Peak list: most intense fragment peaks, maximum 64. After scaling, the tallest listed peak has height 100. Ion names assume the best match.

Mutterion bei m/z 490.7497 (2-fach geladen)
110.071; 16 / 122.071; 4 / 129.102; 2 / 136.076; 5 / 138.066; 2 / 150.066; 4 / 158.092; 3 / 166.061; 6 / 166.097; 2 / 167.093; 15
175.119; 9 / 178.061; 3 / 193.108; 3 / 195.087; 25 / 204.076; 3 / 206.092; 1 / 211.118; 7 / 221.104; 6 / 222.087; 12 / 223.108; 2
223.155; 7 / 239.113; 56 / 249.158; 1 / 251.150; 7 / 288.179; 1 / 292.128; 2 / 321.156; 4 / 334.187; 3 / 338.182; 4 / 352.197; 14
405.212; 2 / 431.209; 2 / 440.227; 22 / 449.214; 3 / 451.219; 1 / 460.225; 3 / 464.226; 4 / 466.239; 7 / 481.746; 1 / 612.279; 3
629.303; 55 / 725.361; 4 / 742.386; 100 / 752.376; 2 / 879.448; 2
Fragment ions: {"175.119": "y1", "338.182": "y2", "466.239": "y3", "629.303": "y4", "742.386": "y5", "879.448": "y6", "440.227": "y6++", "239.113": "b2", "352.197": "b3", "158.092": "y1-NH3", "321.156": "y2-NH3", "449.214": "y3-NH3", "612.279": "y4-NH3", "725.361": "y5-NH3", "221.104": "b2-H2O", "334.187": "b3-H2O", "211.118": "a2", "481.746": "precursor-H2O++", "223.155": "int HL-CO", "251.150": "int HL", "292.128": "int YQ", "405.212": "int LYQ", "110.071": "Imm-H", "136.076": "Imm-Y"}
Best hit: THLYQYR 99%
Calculated monoisotopic mass: 979.4876 Da
Mass error: -2.8 ppm
Intensity explained: 78%
Measured neutral mass: 979.485 Da

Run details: The specimen is from Homo sapiens. Spectra were acquired by HCD fragmentation.